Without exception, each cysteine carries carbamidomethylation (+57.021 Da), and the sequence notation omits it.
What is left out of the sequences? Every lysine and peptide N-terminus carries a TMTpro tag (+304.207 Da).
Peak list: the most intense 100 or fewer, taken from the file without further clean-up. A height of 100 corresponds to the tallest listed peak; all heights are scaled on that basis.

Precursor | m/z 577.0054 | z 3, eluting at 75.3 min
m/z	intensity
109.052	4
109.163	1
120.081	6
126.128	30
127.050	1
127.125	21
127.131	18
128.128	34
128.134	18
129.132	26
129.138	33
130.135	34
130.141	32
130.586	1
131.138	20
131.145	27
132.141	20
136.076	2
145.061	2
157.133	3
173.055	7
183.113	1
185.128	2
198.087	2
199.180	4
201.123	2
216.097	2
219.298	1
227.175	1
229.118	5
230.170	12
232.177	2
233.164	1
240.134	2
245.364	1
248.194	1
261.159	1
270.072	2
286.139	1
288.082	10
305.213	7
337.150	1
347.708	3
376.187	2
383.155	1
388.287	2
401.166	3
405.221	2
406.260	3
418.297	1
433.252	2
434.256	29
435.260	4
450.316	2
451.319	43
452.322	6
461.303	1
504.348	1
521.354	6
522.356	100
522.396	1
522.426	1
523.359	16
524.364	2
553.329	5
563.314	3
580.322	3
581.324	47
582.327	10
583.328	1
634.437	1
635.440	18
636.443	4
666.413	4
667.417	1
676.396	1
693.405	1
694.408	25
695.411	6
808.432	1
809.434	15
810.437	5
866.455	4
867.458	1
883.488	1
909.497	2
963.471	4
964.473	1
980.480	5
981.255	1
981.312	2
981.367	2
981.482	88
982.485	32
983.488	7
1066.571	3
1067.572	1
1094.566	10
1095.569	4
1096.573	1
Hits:
- EFLN(+0.98)GDLIAK (prob. 99%)
Calculated monoisotopic mass: 1727.9955 Da
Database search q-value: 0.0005
Neutral mass: 1727.994 Da
Annotation:
imm(F): 120.081
reporter ion: 126.128
reporter ion: 127.125
reporter ion: 127.131
reporter ion: 128.128
reporter ion: 128.134
reporter ion: 129.132
reporter ion: 129.138
reporter ion: 130.135
reporter ion: 130.141
reporter ion: 131.138
reporter ion: 131.145
reporter ion: 132.141
internal N(+0.98)G-CO: 145.061
internal IA-CO: 157.133
internal N(+0.98)G: 173.055
internal IA: 185.128
internal LI-CO: 199.180
internal LN(+0.98)-CO: 201.123
internal LI: 227.175
internal LN(+0.98): 229.118
internal FL-CO: 233.164
internal FL: 261.159
internal LN(+0.98)G: 286.139
internal N(+0.98)GD: 288.082
intact tag: 305.213
internal FLN(+0.98): 376.187
internal LN(+0.98)GD: 401.166
a1: 406.260
b1: 434.256
b1 13C: 435.260
y1: 451.319
y1 13C: 452.322
y2-H2O: 504.348
y2: 522.356
y2 13C: 523.359
y2 13C2: 524.364
a2: 553.329
b2-H2O: 563.314
b2: 581.324
b2 13C: 582.327
b2 13C2: 583.328
y3: 635.440
y3 13C: 636.443
a3: 666.413
a3 13C: 667.417
b3-H2O: 676.396
b3: 694.408
b3 13C: 695.411
b4: 809.434
b4 13C: 810.437
b5: 866.455
b5 13C: 867.458
b6-H2O: 963.471
b6-H2O 13C: 964.473
b6: 981.482
b6 13C: 982.485
b6 13C2: 983.488
a7: 1066.571
a7 13C: 1067.572
b7: 1094.566
b7 13C: 1095.569
b7 13C2: 1096.573

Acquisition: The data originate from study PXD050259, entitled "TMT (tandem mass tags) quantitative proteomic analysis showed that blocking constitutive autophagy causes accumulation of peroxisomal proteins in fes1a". Species: Arabidopsis thaliana. Conditions of this sample: material: seedlings; medium: MS solid medium. Enzyme: trypsin. Spectra from Q Exactive HF, fragmentation method HCD.